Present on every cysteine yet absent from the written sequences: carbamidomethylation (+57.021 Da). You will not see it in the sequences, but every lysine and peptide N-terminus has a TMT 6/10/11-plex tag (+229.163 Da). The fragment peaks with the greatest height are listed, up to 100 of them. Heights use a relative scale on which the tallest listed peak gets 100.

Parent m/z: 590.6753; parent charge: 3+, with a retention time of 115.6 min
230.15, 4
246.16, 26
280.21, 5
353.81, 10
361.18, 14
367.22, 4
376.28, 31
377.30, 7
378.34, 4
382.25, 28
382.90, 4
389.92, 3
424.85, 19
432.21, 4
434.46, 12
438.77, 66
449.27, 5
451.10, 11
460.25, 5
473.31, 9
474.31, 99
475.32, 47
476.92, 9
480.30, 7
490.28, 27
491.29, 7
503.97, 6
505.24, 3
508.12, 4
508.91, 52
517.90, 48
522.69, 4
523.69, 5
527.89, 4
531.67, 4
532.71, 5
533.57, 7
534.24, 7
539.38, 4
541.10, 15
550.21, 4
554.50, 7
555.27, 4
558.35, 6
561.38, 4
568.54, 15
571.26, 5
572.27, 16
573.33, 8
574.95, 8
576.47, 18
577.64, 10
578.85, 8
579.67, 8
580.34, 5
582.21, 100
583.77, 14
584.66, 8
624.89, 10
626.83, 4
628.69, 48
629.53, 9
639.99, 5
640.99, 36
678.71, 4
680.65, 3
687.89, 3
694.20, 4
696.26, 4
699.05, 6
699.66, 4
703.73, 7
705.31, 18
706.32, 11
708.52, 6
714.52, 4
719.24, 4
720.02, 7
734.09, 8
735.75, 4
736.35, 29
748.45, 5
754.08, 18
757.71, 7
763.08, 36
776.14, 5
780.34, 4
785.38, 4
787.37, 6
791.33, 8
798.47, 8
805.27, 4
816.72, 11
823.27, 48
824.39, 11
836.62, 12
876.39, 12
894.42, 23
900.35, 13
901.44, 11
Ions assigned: y(2) (246.16) | b(4)^2+ (353.81) | y(3) (361.18) | b(1) (367.22) | b(5)^2+ (382.25) | b(6)^2+ (438.77) | b(7)^2+ (474.31) | b(2) (480.30) | y(4) (490.28) | y(4) iso1 (491.29) | b(8)-H2O^2+ (508.91) | b(8)^2+ (517.90) | y(5)-H2O (571.26) | y(5)-NH3 (572.27) | b(10)^2+ (640.99) | b(11)^2+ (705.31) | y(6) (736.35) | b(12)-H2O^2+ (754.08) | b(12)^2+ (763.08) | b(13)^2+ (798.47) | y(7) (823.27) | y(7) iso1 (824.39) | y(8) (894.42)
Candidates:
* HLLLGLASFVEDAR 99%
Error: +0.1 ppm
Bond coverage: 11 of 13
Organism: Mus musculus
Measured neutral mass: 1769.004 Da
Residues the ladder does not order: F9-V10

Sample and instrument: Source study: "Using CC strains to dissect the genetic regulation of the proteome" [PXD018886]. Sample species: Mus musculus. Conditions of this sample: material: liver; strain: Collaborative Cross inbred strains (mixed); mixed: 10 Collaborative Cross mice of both sexes plus pooled reference channel. enzyme=trypsin. The fragmentation method was CID, and the measurements were made on Orbitrap Fusion Lumos. Low-resolution MS/MS; allow 0.5 m/z on fragment masses.